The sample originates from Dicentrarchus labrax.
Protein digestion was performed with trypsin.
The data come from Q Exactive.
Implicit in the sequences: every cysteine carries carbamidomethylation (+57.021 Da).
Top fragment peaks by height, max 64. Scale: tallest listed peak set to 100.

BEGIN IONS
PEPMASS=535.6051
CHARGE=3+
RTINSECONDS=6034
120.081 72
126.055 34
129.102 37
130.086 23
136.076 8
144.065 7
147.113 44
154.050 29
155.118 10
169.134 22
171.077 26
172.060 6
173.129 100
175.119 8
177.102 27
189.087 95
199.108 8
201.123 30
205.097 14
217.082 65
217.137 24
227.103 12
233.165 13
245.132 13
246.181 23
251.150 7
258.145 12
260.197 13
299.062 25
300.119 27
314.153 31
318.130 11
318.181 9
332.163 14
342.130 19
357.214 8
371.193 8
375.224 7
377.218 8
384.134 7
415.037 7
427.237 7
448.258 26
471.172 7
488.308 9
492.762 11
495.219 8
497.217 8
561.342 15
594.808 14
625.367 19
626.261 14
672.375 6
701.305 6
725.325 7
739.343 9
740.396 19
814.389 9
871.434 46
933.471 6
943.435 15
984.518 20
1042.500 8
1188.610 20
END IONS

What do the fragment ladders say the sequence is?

The precursor appears at m/z 535.6051 with charge 3+; its neutral mass is 1603.793 Da.

y ions in order from the C-terminus, measured from water plus a proton (19.018):
y1 147.113: +128.095 = K
y2 246.181: +99.068 = V
y3 375.224: +129.043 = E
y4 488.308: +113.084 = L/I
y5 625.367: +137.059 = H
y6 740.396: +115.029 = D
y7 871.434: +131.038 = M
y8 984.518: +113.084 = L/I
y10 1188.610: +204.092 = a gap that may be F + G (this step gives no order)
Step from the final y ion to the whole peptide (MH+): 416.19 = a gap of unknown composition

Reading from the N-terminal end, the b series starts at a proton (1.007):
b2 217.082: +216.075 = a gap that may be D + T, or E + S (this step gives no order)
b3 318.130: +101.048 = T

From b 318.130, y 1188.610 and the neutral mass: 99.07 = V

The steps fix <216.075>TV<204.092>LMDHLEVK, where a mass stands for residues that they leave open. L is written for L/I.

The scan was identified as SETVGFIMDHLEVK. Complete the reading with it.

SE weighs 216.075, for the gap of 216.075.
GF weighs 204.090, for the gap of 204.092.
Calculated mass 1603.792 Da; observed 1603.793 Da.

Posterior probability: 99%
Fragment matches:
147.113 → y1
246.181 → y2
375.224 → y3
488.308 → y4
625.367 → y5
740.396 → y6
871.434 → y7
984.518 → y8
492.762 → y8++
1188.610 → y10
594.808 → y10++
217.082 → b2
318.130 → b3
129.102 → y1-H2O
130.086 → y1-NH3
357.214 → y3-H2O
300.119 → b3-H2O
189.087 → a2
173.129 → internal TV-CO
177.102 → internal GF-CO
201.123 → internal TV
205.097 → internal GF
217.137 → internal IM-CO
245.132 → internal IM
251.150 → internal HL
258.145 → internal TVG
318.181 → internal GFI
384.134 → internal MDH
495.219 → internal DHLE
497.217 → internal IMDH
120.081 → F immonium